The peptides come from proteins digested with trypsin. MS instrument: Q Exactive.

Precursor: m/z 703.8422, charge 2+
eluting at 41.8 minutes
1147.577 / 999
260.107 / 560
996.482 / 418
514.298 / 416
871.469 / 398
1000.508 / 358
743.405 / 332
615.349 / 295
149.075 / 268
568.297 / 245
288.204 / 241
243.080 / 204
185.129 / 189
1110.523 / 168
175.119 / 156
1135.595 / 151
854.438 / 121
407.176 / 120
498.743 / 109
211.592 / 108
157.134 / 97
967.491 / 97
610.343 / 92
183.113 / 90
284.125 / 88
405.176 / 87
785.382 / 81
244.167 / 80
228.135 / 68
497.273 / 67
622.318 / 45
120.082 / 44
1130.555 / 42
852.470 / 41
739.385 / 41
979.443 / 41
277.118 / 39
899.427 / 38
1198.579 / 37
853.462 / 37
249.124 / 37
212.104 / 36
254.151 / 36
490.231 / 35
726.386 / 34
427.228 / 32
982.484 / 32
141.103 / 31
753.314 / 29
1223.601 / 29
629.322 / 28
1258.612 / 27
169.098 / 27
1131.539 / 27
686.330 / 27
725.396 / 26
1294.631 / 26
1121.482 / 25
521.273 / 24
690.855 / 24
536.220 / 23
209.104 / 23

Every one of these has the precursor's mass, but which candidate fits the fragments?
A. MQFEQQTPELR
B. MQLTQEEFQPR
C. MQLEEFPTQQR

A, which is MQFEQQTPELR. b and y ions matched: 11 for A, 3 for B and 3 for C.

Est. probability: 0.99
Peak labels:
- y1, 175.119
- y2, 288.204
- y4, 514.298
- y5, 615.349
- y6, 743.405
- y7, 871.469
- y8, 1000.508
- y9, 1147.577
- b2, 260.107
- b3, 407.176
- b4, 536.220
- y4-NH3, 497.273
- y6-H2O, 725.396
- y6-NH3, 726.386
- y7-H2O, 853.462
- y7-NH3, 854.438
- y7-H2O++, 427.228
- y9-NH3, 1130.555
- y10-NH3, 1258.612
- y10-H2O++, 629.322
- b2-NH3, 243.080
- FE-CO internal, 249.124
- FE internal, 277.118
- QFE internal, 405.176
- immonium F, 120.082